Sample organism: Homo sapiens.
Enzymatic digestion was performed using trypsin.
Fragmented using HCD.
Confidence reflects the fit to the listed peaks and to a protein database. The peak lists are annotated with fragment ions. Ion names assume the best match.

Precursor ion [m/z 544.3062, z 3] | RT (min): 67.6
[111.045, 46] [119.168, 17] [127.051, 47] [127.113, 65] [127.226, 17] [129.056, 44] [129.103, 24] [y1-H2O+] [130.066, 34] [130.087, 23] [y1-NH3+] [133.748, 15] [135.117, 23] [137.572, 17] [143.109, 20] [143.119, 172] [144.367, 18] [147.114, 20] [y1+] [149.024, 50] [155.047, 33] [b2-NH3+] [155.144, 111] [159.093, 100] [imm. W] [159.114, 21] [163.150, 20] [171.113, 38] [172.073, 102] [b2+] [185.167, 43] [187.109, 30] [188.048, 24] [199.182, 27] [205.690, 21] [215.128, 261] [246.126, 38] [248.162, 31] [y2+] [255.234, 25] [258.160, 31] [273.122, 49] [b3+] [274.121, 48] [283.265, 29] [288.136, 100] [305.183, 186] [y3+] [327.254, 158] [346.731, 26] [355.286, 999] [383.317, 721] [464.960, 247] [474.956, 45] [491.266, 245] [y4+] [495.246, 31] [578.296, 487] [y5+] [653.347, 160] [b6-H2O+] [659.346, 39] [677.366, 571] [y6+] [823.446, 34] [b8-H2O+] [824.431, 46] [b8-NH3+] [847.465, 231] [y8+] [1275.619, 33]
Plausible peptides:
1. GNTWVLIGIVSWGTK - near certain, 99%
Modified residues: none | Chemical formula: C77H119N19O20 | Intensity explained: 38% | Bond coverage: 9 of 14 | Protein match: Chymotrypsin-like protease CTRL-1 (CTRL, P40313) | Residues: 223-237 | Organism: Homo sapiens | Order not shown by the fragments: G1-N2, W4-I7, G8-I9